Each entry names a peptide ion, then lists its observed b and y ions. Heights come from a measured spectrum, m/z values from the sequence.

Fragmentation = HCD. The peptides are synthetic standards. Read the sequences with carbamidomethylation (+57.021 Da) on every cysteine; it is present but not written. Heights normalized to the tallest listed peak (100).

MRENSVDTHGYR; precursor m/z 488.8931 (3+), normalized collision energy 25
317.16 100% "y5^2" / 832.36 67% "b7" / 395.20 50% "y3"
266.63 33% "y4^2" / 618.27 33% "b5" / 748.34 33% "y6"
532.26 25% "y4" / 374.67 17% "y6^2" / 633.31 17% "y5"
933.41 17% "b8" / 535.74 8% "b9^2" / 717.33 8% "b6"

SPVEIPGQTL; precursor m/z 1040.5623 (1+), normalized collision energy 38
413.20 100% "b4" / 284.16 57% "b3" / 515.28 35% "y5"
185.09 27% "b2" / 233.15 9% "y2" / 132.10 6% "y1"
526.29 6% "b5" / 361.21 2% "y3" / 628.37 2% "y6"

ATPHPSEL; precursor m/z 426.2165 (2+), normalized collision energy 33
445.23 100% "y4" / 173.09 43% "b2" / 132.10 35% "y1"
679.34 30% "y6" / 582.29 9% "y5" / 348.18 8% "y3"
407.20 7% "b4" / 261.14 5% "y2" / 720.33 4% "b7"
591.29 1% "b6" / 780.39 1% "y7"

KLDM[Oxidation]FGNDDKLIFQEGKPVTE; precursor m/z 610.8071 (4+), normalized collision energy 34
148.06 100% "y1" / 249.11 52% "y2" / 445.23 52% "y4"
647.31 52% "b11^2" / 703.85 38% "b12^2" / 630.35 37% "y6"
759.39 31% "y7" / 504.25 20% "b4" / 357.21 16% "b3"
651.32 12% "b5" / 695.34 12% "y18^3" / 777.39 12% "b13^2"
1052.44 10% "b9" / 242.19 8% "b2" / 708.34 8% "b6"
698.35 7% "b18^3" / 590.77 6% "b10^2" / 887.45 6% "y8"
937.41 6% "b8" / 731.37 5% "b19^3" / 354.67 4% "b6^2"
444.23 4% "y8^2" / 597.30 4% "y16^3" / 841.42 4% "b14^2"
998.50 4% "b17^2" / 1180.53 4% "b10" / 252.63 3% "b4^2"
809.92 3% "y14^2" / 1034.52 3% "y9" / 380.20 2% "y7^2"
469.21 2% "b8^2" / 578.30 2% "y15^3" / 934.45 2% "b16^2"
1293.61 2% "b11"

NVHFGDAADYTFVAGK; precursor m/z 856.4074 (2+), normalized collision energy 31
351.18 100% "b3" / 275.17 78% "y3" / 749.85 75% "y14^2"
204.13 54% "y2" / 1214.57 53% "y12" / 1361.64 45% "y13"
374.24 31% "y4" / 927.40 29% "b9" / 521.31 21% "y5"
498.25 20% "b4" / 785.42 18% "y7" / 147.11 17% "y1"
622.36 17% "y6" / 1090.46 16% "b10" / 670.29 14% "b6"
1042.52 14% "y10" / 1191.51 14% "b11" / 1338.57 14% "b12"
741.33 13% "b7" / 812.37 13% "b8" / 596.26 11% "b11^2"
971.48 10% "y9" / 900.45 9% "y8" / 1498.70 9% "y14"
1437.64 7% "b13" / 1157.55 6% "y11" / 555.27 5% "b5"
1508.68 5% "b14" / 464.20 4% "b9^2" / 799.39 4% "y15^2"
214.12 3% "b2" / 545.73 3% "b10^2" / 681.32 2% "y13^2"
754.84 2% "b14^2" / 669.79 1% "b12^2"

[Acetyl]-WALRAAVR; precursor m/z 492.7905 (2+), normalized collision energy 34
175.12 100% "y1" / 810.46 49% "b7" / 300.13 42% "b2"
416.26 33% "y4" / 711.39 30% "b6" / 378.75 14% "y7^2"
569.32 12% "b4" / 345.22 7% "y3" / 640.36 7% "b5"
274.19 5% "y2" / 286.68 5% "y5^2" / 343.23 5% "y6^2"
413.22 3% "b3" / 756.48 3% "y7" / 685.45 2% "y6"

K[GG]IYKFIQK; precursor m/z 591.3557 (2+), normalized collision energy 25
826.48 100% "y6" / 1035.60 86% "b7" / 907.54 83% "b6"
147.11 60% "y1" / 275.17 42% "y2" / 356.23 32% "b2"
518.30 32% "b7^2" / 663.42 19% "y5" / 535.32 17% "y4"
939.57 15% "y7" / 519.29 13% "b3" / 647.39 13% "b4"
794.46 11% "b5"

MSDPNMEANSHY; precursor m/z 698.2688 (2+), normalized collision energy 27
531.72 100% "y9^2" / 1062.43 82% "y9" / 720.29 39% "y6"
851.34 33% "y7" / 591.25 32% "y5" / 334.11 24% "b3"
965.38 24% "y8" / 1177.46 21% "y10" / 1264.49 21% "y11"
520.22 17% "y4" / 589.23 17% "y10^2" / 219.08 13% "b2"
319.14 13% "y2" / 406.17 9% "y3" / 545.20 6% "b5"
676.24 6% "b6" / 805.29 3% "b7" / 182.08 2% "y1"

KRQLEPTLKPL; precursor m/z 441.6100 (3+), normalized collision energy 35
229.15 100% "y2" / 655.39 40% "b5" / 334.72 34% "y6^2"
328.20 20% "b5^2" / 357.25 18% "y3" / 668.43 15% "y6"
526.35 14% "b4" / 413.26 12% "b3" / 571.38 10% "y5"
263.68 9% "b4^2" / 376.72 8% "b6^2" / 966.57 7% "b8"
285.20 6% "b2" / 427.25 6% "b7^2" / 470.33 6% "y4"
853.49 5% "b7" / 207.13 3% "b3^2" / 483.79 3% "b8^2"
547.84 3% "b9^2" / 132.10 2% "y1"

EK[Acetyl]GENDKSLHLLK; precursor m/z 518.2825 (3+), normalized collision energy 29
627.35 100% "y11^2" / 147.11 11% "y1" / 534.31 9% "y9^2"
710.46 8% "y6" / 260.20 7% "y2" / 712.40 6% "y12^2"
510.34 5% "y4" / 598.84 5% "y10^2" / 373.28 4% "y3"
419.78 4% "y7^2" / 300.16 3% "b2" / 477.29 3% "y8^2"
590.78 3% "b10^2" / 623.42 3% "y5" / 703.87 3% "b12^2"
255.67 1% "y4^2" / 838.55 1% "y7" / 1180.56 1% "b10"

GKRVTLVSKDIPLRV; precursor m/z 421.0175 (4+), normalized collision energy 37
484.32 100% "y4" / 387.27 26% "y3" / 242.67 20% "y4^2"
655.42 13% "b6" / 597.41 12% "y5" / 542.83 11% "b10^2"
754.49 10% "b7" / 342.22 9% "b3" / 712.44 9% "y6"
542.34 8% "b5" / 274.19 6% "y2" / 362.22 5% "b10^3"
841.53 5% "b8" / 328.22 4% "b6^2" / 441.29 3% "b4"
927.56 3% "y8" / 186.12 2% "b2" / 271.67 2% "b5^2"
377.75 2% "b7^2" / 421.27 2% "b8^2" / 464.28 2% "y8^2"
840.53 2% "y7" / 171.62 1% "b3^2" / 420.77 1% "y7^2"

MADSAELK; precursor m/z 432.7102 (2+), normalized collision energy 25
733.37 100% "y7" / 662.34 99% "y6" / 203.08 31% "b2"
547.31 19% "y5" / 260.20 13% "y2" / 147.11 8% "y1"
318.11 6% "b3" / 460.28 4% "y4" / 389.24 2% "y3"
605.22 2% "b6" / 718.31 2% "b7"